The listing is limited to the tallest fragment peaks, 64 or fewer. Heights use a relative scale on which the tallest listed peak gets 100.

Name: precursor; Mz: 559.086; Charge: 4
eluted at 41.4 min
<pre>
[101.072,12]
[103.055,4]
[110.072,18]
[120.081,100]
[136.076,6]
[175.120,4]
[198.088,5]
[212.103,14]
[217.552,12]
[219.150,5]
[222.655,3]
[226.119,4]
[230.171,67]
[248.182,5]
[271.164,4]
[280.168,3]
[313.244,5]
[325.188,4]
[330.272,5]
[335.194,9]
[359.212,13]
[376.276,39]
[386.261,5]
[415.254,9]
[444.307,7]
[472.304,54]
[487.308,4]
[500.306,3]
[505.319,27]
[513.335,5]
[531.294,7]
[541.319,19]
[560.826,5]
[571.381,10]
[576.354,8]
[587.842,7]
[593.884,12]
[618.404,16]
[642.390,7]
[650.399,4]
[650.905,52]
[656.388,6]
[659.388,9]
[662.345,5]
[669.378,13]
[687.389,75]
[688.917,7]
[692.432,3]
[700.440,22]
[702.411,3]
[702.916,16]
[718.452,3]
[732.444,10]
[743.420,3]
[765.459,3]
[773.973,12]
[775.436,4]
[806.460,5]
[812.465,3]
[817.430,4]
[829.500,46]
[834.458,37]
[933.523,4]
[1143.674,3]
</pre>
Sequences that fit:
* [TMT6plex]-EISQFVNK[TMT6plex]PNLEK[TMT6plex] (firm)
Modifications: a TMT 6/10/11-plex tag on the N-terminus, a TMT 6/10/11-plex tag on K8 and a TMT 6/10/11-plex tag on K13 | Theoretical neutral mass: 2232.3087 Da | Bond coverage: 10 of 12 | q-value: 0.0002 | Protein match: Golgin B1 (Golgb1, G3V6A8) | Species: Rattus norvegicus | Precursor neutral mass: 2232.315 Da | Order not fixed by the main ion series: I2-Q4
Peaks accounted for:
101.072	immonium Q
120.081	immonium F
212.103	int PN
230.171	tag ion
325.188	int PNL
359.212	b1+
376.276	y1+
415.254	y5++
444.307	a2+
487.308	y2-H2O+
505.319	y2+
541.319	b3-H2O+
571.381	int VNK[TMT6plex]
593.884	y6++
618.404	y3+
642.390	y7-NH3++
650.905	y7++
669.378	b4-H2O+
687.389	b4+
700.440	y8++
702.916	b8++
732.444	y4+
765.459	y9-NH3++
773.973	y9++
806.460	a5+
817.430	b5-NH3+
829.500	y5+
834.458	b5+
933.523	b6+

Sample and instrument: Biological source: Rattus norvegicus. Recorded for this sample: material: adenohypophysis; multiplexed conditions: negative control and GnRH (gonadorelin) treated. Proteins were digested with trypsin. Tandem mass spectra were obtained on Q Exactive HF by means of HCD fragmentation.